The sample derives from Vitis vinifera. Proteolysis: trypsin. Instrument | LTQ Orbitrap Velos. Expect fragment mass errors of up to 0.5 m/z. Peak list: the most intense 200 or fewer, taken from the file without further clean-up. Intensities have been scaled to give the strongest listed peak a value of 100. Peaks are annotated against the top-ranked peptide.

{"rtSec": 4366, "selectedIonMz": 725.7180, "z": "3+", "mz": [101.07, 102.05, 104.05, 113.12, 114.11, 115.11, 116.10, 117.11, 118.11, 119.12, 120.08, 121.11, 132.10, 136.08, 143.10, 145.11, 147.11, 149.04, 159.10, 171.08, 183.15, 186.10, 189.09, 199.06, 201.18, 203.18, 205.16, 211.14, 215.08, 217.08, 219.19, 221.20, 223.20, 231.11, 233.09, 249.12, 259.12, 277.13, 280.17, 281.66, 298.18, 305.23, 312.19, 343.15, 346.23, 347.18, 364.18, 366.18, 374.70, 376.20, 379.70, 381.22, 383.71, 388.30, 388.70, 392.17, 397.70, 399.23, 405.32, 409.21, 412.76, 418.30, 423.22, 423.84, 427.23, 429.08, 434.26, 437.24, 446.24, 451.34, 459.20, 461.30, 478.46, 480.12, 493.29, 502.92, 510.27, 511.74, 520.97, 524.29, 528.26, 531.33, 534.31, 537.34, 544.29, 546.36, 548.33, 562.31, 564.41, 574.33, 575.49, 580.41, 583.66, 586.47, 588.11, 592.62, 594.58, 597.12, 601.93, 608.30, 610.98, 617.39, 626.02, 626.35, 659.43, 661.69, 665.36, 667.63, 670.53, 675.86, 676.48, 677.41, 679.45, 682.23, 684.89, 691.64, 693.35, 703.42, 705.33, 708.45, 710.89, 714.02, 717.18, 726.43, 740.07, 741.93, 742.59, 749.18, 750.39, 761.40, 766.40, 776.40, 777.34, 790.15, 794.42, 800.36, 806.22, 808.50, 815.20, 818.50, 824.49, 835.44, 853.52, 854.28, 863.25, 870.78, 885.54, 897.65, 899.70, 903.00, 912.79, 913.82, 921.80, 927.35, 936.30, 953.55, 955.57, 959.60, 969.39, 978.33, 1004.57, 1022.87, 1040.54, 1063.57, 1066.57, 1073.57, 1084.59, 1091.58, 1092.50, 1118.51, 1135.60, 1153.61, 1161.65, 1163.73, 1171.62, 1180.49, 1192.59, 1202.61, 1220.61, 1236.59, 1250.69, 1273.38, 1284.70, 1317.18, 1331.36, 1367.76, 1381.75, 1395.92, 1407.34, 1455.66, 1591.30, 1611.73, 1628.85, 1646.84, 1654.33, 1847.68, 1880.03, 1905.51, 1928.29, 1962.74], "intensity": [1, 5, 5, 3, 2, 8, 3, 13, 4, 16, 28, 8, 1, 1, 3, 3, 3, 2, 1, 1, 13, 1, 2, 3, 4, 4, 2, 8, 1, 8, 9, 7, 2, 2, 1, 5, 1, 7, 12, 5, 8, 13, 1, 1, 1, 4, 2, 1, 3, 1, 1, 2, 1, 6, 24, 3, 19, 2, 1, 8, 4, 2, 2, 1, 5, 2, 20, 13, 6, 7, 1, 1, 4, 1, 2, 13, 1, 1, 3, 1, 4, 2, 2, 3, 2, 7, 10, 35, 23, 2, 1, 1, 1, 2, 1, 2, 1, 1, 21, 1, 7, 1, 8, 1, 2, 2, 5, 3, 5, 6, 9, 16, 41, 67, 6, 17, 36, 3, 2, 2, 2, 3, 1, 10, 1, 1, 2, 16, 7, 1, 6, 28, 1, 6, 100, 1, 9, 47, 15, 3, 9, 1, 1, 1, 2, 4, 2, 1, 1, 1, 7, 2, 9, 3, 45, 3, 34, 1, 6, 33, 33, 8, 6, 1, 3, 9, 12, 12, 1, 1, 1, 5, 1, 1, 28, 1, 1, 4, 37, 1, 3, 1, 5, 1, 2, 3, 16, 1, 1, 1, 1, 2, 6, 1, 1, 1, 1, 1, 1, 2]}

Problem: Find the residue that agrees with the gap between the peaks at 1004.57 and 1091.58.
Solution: Between the peaks lies a gap of 87.01, matching serine (S), for which the residue mass is 87.03.

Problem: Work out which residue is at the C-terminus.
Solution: Leucine or isoleucine, i.e. L/I.

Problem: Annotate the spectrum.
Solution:
ion	m/z
y2	564.41
y3	679.45
y4	808.50
y5	955.57
y5^2+	478.46
y6	1084.59
y7	1171.62
y7^2+	586.47
y8	1284.70
y9	1381.75
y9^2+	691.64
b1	434.26
b2	562.31
b3	693.35
b4	794.42
b4^2+	397.70
b6	1004.57
b6^2+	502.92
b7	1091.58
b8	1220.61
b8^2+	610.98
b9	1367.76
b10^2+	749.18
b11^2+	806.22
b12^2+	1022.87
y6-18	1066.57
y7-18	1153.61
b4-18	776.40
b7-18	1073.57
b7-18^2+	537.34
b8-18	1202.61
b8-18^2+	601.93
a3	665.36
a4	766.40
immonium M	104.05
b4-18 iso1	777.34
b7 iso1	1092.50

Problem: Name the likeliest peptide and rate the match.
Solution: [iTRAQ8plex]-EQMTPLSEFEDK[iTRAQ8plex]L (very strong, 99%)